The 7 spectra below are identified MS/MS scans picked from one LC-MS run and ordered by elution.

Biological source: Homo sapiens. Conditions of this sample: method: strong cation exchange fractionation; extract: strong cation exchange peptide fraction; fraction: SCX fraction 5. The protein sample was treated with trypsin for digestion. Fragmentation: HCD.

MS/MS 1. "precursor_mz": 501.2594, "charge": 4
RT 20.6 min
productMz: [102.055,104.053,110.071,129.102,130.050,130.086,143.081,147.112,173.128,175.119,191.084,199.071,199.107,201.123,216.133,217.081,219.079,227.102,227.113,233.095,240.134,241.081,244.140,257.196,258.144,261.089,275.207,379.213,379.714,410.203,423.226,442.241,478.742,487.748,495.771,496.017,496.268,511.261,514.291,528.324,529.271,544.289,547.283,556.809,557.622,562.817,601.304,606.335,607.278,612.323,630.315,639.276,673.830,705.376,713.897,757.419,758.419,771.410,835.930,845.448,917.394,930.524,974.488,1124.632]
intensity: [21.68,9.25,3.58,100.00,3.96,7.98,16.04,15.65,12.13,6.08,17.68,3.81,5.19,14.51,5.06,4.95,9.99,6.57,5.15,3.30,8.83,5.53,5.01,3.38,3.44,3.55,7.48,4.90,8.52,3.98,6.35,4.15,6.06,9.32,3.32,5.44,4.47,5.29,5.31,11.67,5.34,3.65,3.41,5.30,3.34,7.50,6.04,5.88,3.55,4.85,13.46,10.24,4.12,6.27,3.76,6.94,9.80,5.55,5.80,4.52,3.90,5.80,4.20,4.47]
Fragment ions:
- 129.102: y1-H2O
- 102.055: imm. E
- 147.112: y1
- 201.123: b2
- 630.315: y17+++
- 173.128: a2
- 104.053: imm. M
- 130.086: y1-NH3
- 562.817: y10++
- 275.207: y2
- 705.376: y6
- 601.304: y16+++
- 606.335: y11++
- 930.524: y8
- 835.930: y15++
- 771.410: y14++
- 514.291: y9++
- 1124.632: y10
- 713.897: y13++
- 258.144: y4-H2O++
- 257.196: y2-H2O
- 557.622: y15+++
Candidates:
#1 LSMEDSKSPPPKATEEKK, probability 99%
Chemical formula: C85H144N22O31S | Precursor error: -0.2 ppm | Cleavages seen: 12 of 17 | Taxon: Homo sapiens | Precursor neutral mass: 2001.008 Da

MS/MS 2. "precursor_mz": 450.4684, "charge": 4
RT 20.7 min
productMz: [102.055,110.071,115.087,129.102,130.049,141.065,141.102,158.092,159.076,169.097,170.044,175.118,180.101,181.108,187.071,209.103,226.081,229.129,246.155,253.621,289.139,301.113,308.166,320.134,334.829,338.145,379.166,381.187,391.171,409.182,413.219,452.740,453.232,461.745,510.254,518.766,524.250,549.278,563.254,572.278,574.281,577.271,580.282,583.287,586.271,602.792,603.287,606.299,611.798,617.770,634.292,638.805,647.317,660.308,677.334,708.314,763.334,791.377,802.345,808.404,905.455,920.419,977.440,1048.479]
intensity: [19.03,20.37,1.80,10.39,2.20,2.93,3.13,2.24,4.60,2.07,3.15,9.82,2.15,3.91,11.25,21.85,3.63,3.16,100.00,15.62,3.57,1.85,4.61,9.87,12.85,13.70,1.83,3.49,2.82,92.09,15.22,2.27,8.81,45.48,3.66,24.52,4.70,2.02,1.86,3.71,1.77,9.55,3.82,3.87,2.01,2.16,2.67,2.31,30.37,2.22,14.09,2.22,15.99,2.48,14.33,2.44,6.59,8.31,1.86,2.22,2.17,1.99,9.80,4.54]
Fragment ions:
- 246.155: y2
- 409.182: b4
- 461.745: y9++
- 611.798: y12++
- 518.766: y10++
- 209.103: b2
- 110.071: imm. H
- 102.055: imm. E
- 647.317: y13++
- 253.621: b5++
- 413.219: y8++
- 634.292: b7
- 338.145: b3
- 187.071: internal GE
- 320.134: b3-H2O
- 175.118: y1
- 577.271: b6
- 453.232: y9-NH3++
- 763.334: b8
- 308.166: y9+++
- 159.076: internal GE-CO
- 181.108: a2
- 583.287: y11++
- 580.282: internal PRGPGD
- 572.278: y6
- 510.254: y10-NH3++
- 289.139: b6++
- 381.187: a4
- 229.129: y2-NH3
- 141.102: internal AP-CO
- 391.171: b4-H2O
- 603.287: y12-NH3++
- 606.299: a7
- 452.740: y9-H2O++
- 158.092: y1-NH3
- 638.805: y13-NH3++
- 808.404: y8-NH3
- 905.455: y9-NH3
- 602.792: y12-H2O++
- 169.097: internal AP
- 549.278: a6
- 301.113: internal GEN
- 574.281: y11-H2O++
Candidates:
#1 HAEAPAGENPPRGPGDAR, probability 99%
Chemical formula: C74H115N27O26 | Precursor error: -3.4 ppm | Cleavages seen: 12 of 17 | Taxon: Homo sapiens | Precursor neutral mass: 1797.844 Da

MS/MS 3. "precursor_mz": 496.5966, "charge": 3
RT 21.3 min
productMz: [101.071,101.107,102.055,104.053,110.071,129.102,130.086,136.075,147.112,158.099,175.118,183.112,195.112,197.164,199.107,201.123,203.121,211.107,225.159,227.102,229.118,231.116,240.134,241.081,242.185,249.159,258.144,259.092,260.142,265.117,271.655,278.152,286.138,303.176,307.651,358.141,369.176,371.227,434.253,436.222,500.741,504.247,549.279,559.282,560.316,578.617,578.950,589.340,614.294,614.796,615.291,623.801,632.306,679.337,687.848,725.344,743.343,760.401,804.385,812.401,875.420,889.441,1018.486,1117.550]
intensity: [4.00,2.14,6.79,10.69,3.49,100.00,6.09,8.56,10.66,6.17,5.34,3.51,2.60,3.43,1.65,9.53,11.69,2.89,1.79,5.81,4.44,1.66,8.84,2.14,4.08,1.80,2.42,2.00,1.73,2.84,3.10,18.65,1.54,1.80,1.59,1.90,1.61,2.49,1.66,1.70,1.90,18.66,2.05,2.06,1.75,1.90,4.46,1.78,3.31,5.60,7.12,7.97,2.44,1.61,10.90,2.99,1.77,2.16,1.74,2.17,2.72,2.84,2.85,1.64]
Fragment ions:
- 129.102: y1-H2O
- 504.247: y4
- 278.152: y2
- 687.848: y11++
- 104.053: imm. M
- 147.112: y1
- 623.801: y10++
- 102.055: imm. E
- 130.086: y1-NH3
- 614.796: y10-H2O++
- 242.185: b2
- 101.071: imm. Q
- 614.294: y5-H2O
- 1018.486: y8
- 889.441: y7
- 371.227: b3
- 632.306: y5
- 760.401: y6
- 101.107: imm. K
- 559.282: y9++
- 358.141: internal PEM
- 500.741: y8-H2O++
- 225.159: b2-NH3
- 260.142: y2-H2O
- 436.222: y7-H2O++
- 1117.550: y9
- 679.337: y11-NH3++
- 307.651: y5-H2O++
Candidates:
#1 IKEVEEKQPEMK, probability 99%
Chemical formula: C64H110N16O22S | Precursor error: -1.4 ppm | Cleavages seen: 10 of 11 | Taxon: Homo sapiens | Precursor neutral mass: 1486.768 Da

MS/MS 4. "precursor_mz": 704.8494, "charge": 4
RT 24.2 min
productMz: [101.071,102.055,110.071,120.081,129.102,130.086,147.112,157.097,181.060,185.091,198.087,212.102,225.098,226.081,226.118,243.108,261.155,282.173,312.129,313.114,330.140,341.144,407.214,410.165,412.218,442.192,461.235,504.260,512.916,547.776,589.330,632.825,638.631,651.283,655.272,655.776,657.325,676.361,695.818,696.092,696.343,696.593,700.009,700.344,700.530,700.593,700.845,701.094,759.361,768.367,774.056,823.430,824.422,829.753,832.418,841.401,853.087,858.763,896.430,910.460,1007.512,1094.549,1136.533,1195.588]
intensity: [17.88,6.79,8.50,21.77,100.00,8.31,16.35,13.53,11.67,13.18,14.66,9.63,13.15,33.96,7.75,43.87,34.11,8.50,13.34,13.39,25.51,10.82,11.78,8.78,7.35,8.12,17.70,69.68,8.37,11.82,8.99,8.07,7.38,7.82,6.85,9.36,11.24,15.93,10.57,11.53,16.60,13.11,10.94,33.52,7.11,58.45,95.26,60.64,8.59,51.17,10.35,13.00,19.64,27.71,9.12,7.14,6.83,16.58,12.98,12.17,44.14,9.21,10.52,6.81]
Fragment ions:
- 129.102: y1-H2O
- 700.845: prec-NH3++++ isotope
- 504.260: y9++
- 701.094: prec-NH3++++ 2nd isotope
- 700.593: prec-NH3++++
- 768.367: y14++
- 1007.512: y9
- 243.108: b2
- 261.155: y2
- 226.081: b2-NH3
- 700.344: prec-H2O++++
- 829.753: y23+++
- 330.140: b3
- 120.081: imm. F
- 101.071: a1
- 461.235: y4
- 858.763: y24+++
- 147.112: y1
- 676.361: y6
- 157.097: internal SP-CO
- 313.114: b3-NH3
- 312.129: b3-H2O
- 185.091: internal SP
- 225.098: b2-H2O
- 823.430: y7
- 896.430: b17-H2O++
- 910.460: y8
- 547.776: y10++
- 341.144: internal PNE
- 1136.533: b11-NH3
- 212.102: internal PN
- 1094.549: y10
- 832.418: y15++
- 589.330: y5
- 410.165: b4-NH3
- 759.361: y14-H2O++
- 130.086: y1-NH3
- 442.192: internal PNET
- 651.283: b7-H2O
- 226.118: internal PAG
- 412.218: y7++
- 1195.588: y11
- 102.055: imm. E
Candidates:
#1 QNSPAGNKENIKPNETSPSFSKAENK, probability 99%
Chemical formula: C118H190N36O44 | Precursor error: -1.8 ppm | Cleavages seen: 14 of 25 | Taxon: Homo sapiens | Precursor neutral mass: 2815.368 Da

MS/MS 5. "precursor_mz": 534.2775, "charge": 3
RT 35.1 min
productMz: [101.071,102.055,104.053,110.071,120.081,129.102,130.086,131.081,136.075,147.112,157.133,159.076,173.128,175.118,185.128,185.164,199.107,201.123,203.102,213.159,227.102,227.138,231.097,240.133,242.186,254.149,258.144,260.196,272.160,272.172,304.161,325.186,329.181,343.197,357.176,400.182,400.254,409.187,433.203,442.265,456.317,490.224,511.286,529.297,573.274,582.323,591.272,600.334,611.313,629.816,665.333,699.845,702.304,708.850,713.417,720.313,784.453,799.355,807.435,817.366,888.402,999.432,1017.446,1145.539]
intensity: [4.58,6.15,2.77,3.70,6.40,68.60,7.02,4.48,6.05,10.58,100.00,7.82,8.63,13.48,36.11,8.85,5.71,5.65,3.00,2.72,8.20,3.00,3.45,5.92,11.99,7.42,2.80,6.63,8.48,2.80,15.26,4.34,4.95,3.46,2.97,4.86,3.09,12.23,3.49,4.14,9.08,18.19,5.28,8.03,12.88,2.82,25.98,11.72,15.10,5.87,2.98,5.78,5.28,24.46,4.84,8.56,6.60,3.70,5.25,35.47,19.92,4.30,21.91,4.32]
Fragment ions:
- 157.133: a2
- 185.128: b2
- 817.366: y7
- 591.272: y5
- 708.850: y13++
- 1017.446: y9
- 888.402: y8
- 490.224: y4
- 304.161: y2
- 175.118: y1
- 573.274: y10++
- 409.187: y7++
- 242.186: internal LK
- 173.128: internal LS-CO
- 720.313: y6
- 272.160: b3
- 227.102: internal PE
- 159.076: internal SA
- 254.149: b3-H2O
- 784.453: b8
- 102.055: imm. E
- 240.133: internal KE-H2O
- 629.816: y11++
- 699.845: y13-H2O++
- 199.107: internal PE-CO
- 201.123: internal LS
- 702.304: y6-H2O
- 329.181: internal KEA
- 400.182: y7-H2O++
- 713.417: b7
- 131.081: internal SA-CO
- 325.186: b4-H2O
- 1145.539: y10
- 999.432: y9-H2O
- 442.265: internal ALKE
- 799.355: y7-H2O
- 433.203: y3
- 343.197: b4
- 231.097: internal ET
- 400.254: internal SALK
- 203.102: internal ET-CO
- 665.333: y12++
- 258.144: internal KE
Candidates:
#1 ALSALKEAPETGEER, probability 99%
Chemical formula: C67H113N19O26 | Precursor error: +0.2 ppm | Cleavages seen: 13 of 14 | Taxon: Homo sapiens | Precursor neutral mass: 1599.811 Da

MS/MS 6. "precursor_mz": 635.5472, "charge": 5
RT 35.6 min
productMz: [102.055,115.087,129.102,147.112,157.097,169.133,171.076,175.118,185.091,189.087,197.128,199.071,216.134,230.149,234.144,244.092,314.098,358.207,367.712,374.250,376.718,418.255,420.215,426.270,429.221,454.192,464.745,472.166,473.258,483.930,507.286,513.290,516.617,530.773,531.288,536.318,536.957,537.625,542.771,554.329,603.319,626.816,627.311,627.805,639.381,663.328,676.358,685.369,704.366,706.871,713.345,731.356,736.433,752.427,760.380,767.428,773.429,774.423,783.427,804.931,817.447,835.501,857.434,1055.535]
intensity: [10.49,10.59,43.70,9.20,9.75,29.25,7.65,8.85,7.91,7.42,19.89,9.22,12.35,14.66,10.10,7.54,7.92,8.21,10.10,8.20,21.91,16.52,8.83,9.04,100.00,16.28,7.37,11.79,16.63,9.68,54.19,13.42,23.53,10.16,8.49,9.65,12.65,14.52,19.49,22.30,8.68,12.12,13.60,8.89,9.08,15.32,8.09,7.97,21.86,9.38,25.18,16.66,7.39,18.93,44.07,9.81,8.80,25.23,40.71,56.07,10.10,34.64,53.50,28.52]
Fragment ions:
- 429.221: y9++
- 804.931: y16++
- 857.434: y9
- 760.380: y8
- 129.102: y1-H2O
- 783.427: b15++
- 169.133: internal PV-CO
- 1055.535: y11
- 774.423: b15-H2O++
- 713.345: b7-H2O
- 554.329: internal PVTKQ
- 197.128: internal PV
- 731.356: b7
- 663.328: y7
- 230.149: internal TK
- 536.957: y16+++
- 216.134: y2-H2O
- 472.166: b5-H2O
- 102.055: a1
- 234.144: y2
- 157.097: internal PS-CO
- 706.871: y14++
- 199.071: b2-H2O
- 147.112: y1
- 639.381: internal PGKKVE
- 426.270: internal SKIP
- 420.215: y9-H2O++
- 358.207: y4-H2O
- 676.358: b13-H2O++
- 685.369: b13++
- 314.098: b3-H2O
- 185.091: internal PS
- 189.087: a2
Candidates:
#1 ESDASKIPGKKVEPVPVTKQPTPPSEAAASK, probability 90%
Chemical formula: C139H233N37O47 | Precursor error: +0.5 ppm | Cleavages seen: 10 of 30 | Taxon: Homo sapiens | Precursor neutral mass: 3172.700 Da

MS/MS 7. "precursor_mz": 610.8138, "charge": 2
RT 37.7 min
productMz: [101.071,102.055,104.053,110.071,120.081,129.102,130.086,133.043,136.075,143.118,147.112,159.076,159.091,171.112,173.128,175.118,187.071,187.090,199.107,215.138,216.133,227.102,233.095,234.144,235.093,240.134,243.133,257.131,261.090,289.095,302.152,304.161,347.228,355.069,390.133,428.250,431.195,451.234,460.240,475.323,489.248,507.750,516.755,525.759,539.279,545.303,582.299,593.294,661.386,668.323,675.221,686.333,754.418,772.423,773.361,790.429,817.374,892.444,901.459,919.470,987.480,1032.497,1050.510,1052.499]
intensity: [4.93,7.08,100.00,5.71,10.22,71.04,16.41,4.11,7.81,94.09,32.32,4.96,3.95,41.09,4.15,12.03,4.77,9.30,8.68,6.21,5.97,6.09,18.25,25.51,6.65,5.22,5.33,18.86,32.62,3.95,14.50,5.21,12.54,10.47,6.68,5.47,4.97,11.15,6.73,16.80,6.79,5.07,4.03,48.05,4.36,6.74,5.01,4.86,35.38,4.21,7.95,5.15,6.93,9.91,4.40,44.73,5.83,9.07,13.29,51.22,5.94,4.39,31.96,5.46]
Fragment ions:
- 104.053: imm. M
- 143.118: a2
- 129.102: y1-H2O
- 919.470: y8
- 525.759: y9++
- 790.429: y7
- 171.112: b2
- 661.386: y6
- 261.090: internal ME
- 147.112: y1
- 1050.510: y9
- 234.144: y2
- 233.095: internal ME-CO
- 475.323: y4
- 130.086: y1-NH3
- 302.152: b3
- 901.459: y8-H2O
- 347.228: y3
- 451.234: y8-H2O++
- 772.423: y7-H2O
- 102.055: imm. E
- 460.240: y8++
- 390.133: internal MEE
- 216.133: y2-H2O
- 987.480: b9
- 428.250: internal GEKL
- 582.299: y10++
- 431.195: b4
- 159.076: internal EG-CO
- 187.071: internal EG
- 1032.497: y9-H2O
- 516.755: y9-H2O++
Candidates:
#1 GLMEEGEKLSK, probability 99%
Chemical formula: C51H89N13O19S | Precursor error: +1.0 ppm | Cleavages seen: 9 of 10 | Taxon: Homo sapiens | Precursor neutral mass: 1219.613 Da